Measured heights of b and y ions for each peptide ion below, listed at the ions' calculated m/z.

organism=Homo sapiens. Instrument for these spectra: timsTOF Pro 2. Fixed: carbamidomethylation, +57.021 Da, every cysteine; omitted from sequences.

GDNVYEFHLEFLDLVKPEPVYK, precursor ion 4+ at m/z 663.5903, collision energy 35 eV
1204.5270|0.45 [b10]
1187.6670|0.26 [y10]
1133.5934|0.64 [y18++]
1073.5282|0.49 [b18++]
1052.0616|0.49 [y17++]
987.5404|0.52 [y16++]
959.5560|0.30 [y8]
860.4876|0.47 [y7]
845.4767|0.52 [y14++]
788.9347|0.58 [y13++]
732.3926|1.00 [y6]
724.4134|0.56 [y12++]
650.8792|0.31 [y11++]
594.3372|0.66 [y10++]
549.2303|0.33 [b5]
536.8237|0.50 [y9++]
506.2973|0.53 [y4]
430.7475|0.25 [y7++]
366.7000|0.81 [y6++]
310.1761|0.61 [y2]
287.0986|0.53 [b3]

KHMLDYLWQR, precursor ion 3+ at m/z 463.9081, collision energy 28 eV
901.4600|0.59 [b7]
788.3760|0.56 [b6]
765.4042|0.51 [y5]
625.3126|0.34 [b5]
608.3026|0.43 [b9++]
602.3409|0.99 [y4]
510.2857|1.00 [b4]
489.2568|0.86 [y3]
397.2016|0.90 [b3]
303.1775|0.98 [y2]

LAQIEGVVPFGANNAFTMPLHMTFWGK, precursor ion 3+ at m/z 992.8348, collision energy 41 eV
1348.6541|0.30 [y11]
1332.6587|0.20 [y24++]
1294.1454|0.33 [b24++]
1276.1167|0.59 [y23++]
1247.6063|0.20 [y10]
1211.5953|0.50 [y22++]
1183.0846|0.18 [y21++]
1133.5504|0.43 [y20++]
1116.5659|0.14 [y9]
1104.5671|0.27 [b21++]
1084.0162|0.71 [y19++]
1054.5931|0.30 [b10]
961.9556|0.23 [y17++]
906.4291|0.24 [y7]
897.9263|0.29 [y15++]
810.4720|0.22 [b8]
783.8834|0.26 [y13++]
769.3702|0.30 [y6]
748.3649|0.24 [y12++]
711.4036|1.00 [b7]
674.8307|0.27 [y11++]
638.3297|0.22 [y5]
612.3351|0.33 [b6]
555.3137|0.31 [b5]
510.2602|0.18 [y8++]
426.2711|0.23 [b4]
313.1870|0.54 [b3]

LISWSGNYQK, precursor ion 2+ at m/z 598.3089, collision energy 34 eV
1082.5265|0.35 [y9]
969.4424|0.43 [y8]
882.4105|1.00 [y7]
696.3311|0.46 [y6]
609.2991|0.64 [y5]
587.3188|0.46 [b5]
552.2776|0.50 [y4]
438.2347|0.67 [y3]
314.2074|0.65 [b3]
275.1714|0.62 [y2]

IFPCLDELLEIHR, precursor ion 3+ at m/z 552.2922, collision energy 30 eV
1297.6569|0.39 [y10]
1137.6262|0.40 [y9]
1024.5422|0.30 [y8]
988.4808|0.39 [b8]
909.5153|0.26 [y7]
780.4727|0.37 [y6]
771.3927|0.51 [y12++]
697.8585|0.60 [y11++]
667.3886|0.54 [y5]
649.3321|0.33 [y10++]
631.3272|0.36 [b5]
554.3045|1.00 [y4]
518.2432|0.56 [b4]
425.2619|0.36 [y3]
312.1779|0.82 [y2]